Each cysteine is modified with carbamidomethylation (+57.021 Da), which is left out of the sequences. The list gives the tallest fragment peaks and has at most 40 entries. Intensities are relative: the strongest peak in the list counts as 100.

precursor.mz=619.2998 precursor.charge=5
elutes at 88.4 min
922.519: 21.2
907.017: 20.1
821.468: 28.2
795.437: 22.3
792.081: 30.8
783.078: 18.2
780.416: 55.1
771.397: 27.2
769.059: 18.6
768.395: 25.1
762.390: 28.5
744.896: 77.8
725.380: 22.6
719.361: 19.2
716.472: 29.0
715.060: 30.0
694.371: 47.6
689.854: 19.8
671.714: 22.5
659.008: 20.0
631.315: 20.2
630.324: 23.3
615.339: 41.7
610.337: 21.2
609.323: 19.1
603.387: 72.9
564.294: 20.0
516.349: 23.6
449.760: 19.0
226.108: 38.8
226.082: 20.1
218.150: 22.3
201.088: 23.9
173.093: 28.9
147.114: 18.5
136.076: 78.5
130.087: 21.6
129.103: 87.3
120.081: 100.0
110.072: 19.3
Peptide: MQQGYDHSYYFIATFINDHIRHHAK - fairly confident, 90%
PTMs: none
Molecular formula: C141H198N40O38S
Monoisotopic mass: 3091.4511 Da
Error: +3.7 ppm
Intensity explained: 43%
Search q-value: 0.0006
Protein match: S-formylglutathione hydrolase (ESD, A0A6J0TC16)
Taxon: Pogona vitticeps
Assignments: 110.072: H immonium | 120.081: F immonium | 129.103: y1-H2O | 130.087: y1-NH3 | 136.076: Y immonium | 147.114: y1 | 218.150: y2 | 449.760: y7^2+ | 564.294: y9^2+ | 694.371: y11^2+ | 744.896: y12^2+ | 780.416: y13^2+

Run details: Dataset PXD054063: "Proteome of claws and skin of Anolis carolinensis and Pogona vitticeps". The study covers Anolis carolinensis and Pogona vitticeps. The sample: material: back skin. Enzymatic digestion was performed using trypsin. Spectra were recorded on Orbitrap Exploris 480 using HCD fragmentation.